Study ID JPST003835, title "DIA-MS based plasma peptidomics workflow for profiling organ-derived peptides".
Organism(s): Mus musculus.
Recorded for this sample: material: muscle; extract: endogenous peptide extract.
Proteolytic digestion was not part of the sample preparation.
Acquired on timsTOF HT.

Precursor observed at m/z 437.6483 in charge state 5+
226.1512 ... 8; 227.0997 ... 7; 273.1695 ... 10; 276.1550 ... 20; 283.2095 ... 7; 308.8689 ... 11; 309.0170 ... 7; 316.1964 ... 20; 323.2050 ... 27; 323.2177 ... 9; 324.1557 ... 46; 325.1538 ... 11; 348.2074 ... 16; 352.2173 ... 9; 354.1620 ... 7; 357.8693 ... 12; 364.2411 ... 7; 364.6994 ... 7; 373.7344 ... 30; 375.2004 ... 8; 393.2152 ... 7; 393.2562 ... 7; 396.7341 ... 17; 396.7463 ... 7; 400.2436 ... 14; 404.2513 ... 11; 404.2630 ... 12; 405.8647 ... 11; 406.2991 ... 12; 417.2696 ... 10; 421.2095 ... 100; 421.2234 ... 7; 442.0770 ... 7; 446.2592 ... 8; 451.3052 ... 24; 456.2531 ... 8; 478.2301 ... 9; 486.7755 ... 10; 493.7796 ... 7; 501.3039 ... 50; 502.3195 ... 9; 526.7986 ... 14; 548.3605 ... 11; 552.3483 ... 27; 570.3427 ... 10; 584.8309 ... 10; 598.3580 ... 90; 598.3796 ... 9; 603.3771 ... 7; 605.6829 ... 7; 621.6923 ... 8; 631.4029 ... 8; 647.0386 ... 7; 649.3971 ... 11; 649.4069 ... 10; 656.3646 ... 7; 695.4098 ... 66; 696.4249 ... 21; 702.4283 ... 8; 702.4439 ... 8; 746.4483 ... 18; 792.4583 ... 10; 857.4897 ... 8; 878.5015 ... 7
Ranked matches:
1) PEPPPEPPKKTPPPPPPKKE (99%)
Chemical formula: C103H162N24O28; Calculated monoisotopic mass: 2183.1990 Da; Precursor error: +2.8 ppm; Matched intensity: 52%; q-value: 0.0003; Protein match: Ryanodine receptor 1 (Ryr1, E9PZQ0); Position in protein: 4509-4528; Protein's organism: Mus musculus; Neutral mass: 2183.205 Da
Assigned peaks: y2 = 276.1550, y3 = 404.2513, y4 = 501.3039, y5 = 598.3580, y6 = 695.4098, y6(2+) = 348.2074, y7 = 792.4583, y7(2+) = 396.7341, b2 = 227.0997, b3 = 324.1557, b4 = 421.2095, a4 = 393.2152, internal-PPK = 323.2050, internal-PPKK = 451.3052, internal-PPKKT = 552.3483, internal-PPKKTP = 649.4069